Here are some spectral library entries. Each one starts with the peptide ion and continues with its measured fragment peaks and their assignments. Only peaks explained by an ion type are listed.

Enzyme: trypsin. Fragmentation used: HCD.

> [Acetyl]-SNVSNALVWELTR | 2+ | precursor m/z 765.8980
175.120[21] y1
226.081[77] b2-H2O
244.093[37] b2
315.166[42] a3
343.161[50] b3
389.250[22] y3
518.289[26] y4
615.275[48] b6
704.372[75] y5
803.437[26] y6
987.560[38] y8
1101.598[37] y9
1188.639[100] y10
Reliability: 99%

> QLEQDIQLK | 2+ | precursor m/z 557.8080
129.102[73] y1-H2O
130.086[35] y1-NH3
147.113[80] y1
214.155[48] a2
224.141[25] b2-H2O
225.123[26] b2-NH3
242.149[20] b2
260.196[100] y2
357.173[14] int QDI
370.248[20] y3-H2O
371.232[18] y3-NH3
388.254[24] y3
501.339[25] y4
548.803[33] p-H2O²⁺
596.266[35] b5-H2O
616.368[23] y5
709.353[25] b6-H2O
727.395[32] y6-NH3
744.422[26] y6
837.411[30] b7-H2O
855.462[18] y7-H2O
873.473[37] y7
Reliability: 99%

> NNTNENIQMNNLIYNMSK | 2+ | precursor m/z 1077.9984
229.092[42] b2
234.145[32] y2
365.186[28] y3
479.229[27] y4
556.200[25] b5-NH3
642.291[100] y5
755.374[44] y6
800.355[22] b7
851.417[18] y7-NH3
1096.553[34] y9
1227.579[30] y10
1338.630[26] y11-NH3
1355.656[42] y11
1582.754[30] y13
Reliability: 99%